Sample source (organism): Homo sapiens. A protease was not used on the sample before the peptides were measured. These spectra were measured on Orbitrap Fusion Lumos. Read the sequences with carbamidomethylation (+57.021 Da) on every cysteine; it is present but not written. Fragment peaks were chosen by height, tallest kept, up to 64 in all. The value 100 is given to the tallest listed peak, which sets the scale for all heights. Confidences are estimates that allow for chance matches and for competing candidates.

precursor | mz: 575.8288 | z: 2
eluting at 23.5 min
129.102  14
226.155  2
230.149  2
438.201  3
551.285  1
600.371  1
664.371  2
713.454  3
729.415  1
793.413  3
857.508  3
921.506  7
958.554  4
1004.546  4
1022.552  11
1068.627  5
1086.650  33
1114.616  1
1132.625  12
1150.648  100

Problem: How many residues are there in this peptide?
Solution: The peptide is 10 residues long.

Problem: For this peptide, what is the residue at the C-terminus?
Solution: Lysine, symbol K.

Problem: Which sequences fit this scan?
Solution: KTKELIGSM[Oxidation]K
Assignment confidence: 99%

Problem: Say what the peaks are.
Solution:
y1-H2O 129.102
b2 230.149
y4 438.201
y5 551.285
b5 600.371
y6 664.371
b6 713.454
y7-CH4SO 729.415
y7 793.413
b8 857.508
y8 921.506
y9-CH4SO 958.554
b9 1004.546
y9 1022.552
p 1150.648

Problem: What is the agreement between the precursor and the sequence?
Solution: Theoretical m/z = 575.8286, thus error = +0.3 ppm.

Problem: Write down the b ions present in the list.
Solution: b2, b5, b6, b8 and b9.

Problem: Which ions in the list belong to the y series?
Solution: y4, y5, y6, y7, y8 and y9.